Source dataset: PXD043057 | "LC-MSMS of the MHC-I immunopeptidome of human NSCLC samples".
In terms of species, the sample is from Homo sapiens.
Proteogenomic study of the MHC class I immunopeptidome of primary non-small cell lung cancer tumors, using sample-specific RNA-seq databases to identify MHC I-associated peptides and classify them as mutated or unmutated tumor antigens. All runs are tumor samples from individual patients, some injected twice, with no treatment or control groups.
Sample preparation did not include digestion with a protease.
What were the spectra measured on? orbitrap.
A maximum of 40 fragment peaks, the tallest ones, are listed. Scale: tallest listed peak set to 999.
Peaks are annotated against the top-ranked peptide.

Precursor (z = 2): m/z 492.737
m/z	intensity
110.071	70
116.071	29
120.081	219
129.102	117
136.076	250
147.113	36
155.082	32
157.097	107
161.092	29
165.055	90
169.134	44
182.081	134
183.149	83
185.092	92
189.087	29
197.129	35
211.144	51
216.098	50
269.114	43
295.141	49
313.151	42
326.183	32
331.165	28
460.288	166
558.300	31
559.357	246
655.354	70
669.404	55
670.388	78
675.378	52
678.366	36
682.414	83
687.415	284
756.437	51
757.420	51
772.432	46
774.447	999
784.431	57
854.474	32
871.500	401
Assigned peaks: y1 +Y (182.08), y2 +S (269.11), imm. Y (136.08)
Possible sequences:
#1 YPSPVATSY, 90%
Modifications: none
Matched intensity: 10%
Bonds covered: 2 of 8
Source protein: Early growth response protein 1 (EGR1, P18146)
Species: Homo sapiens
Precursor neutral mass: 983.459 Da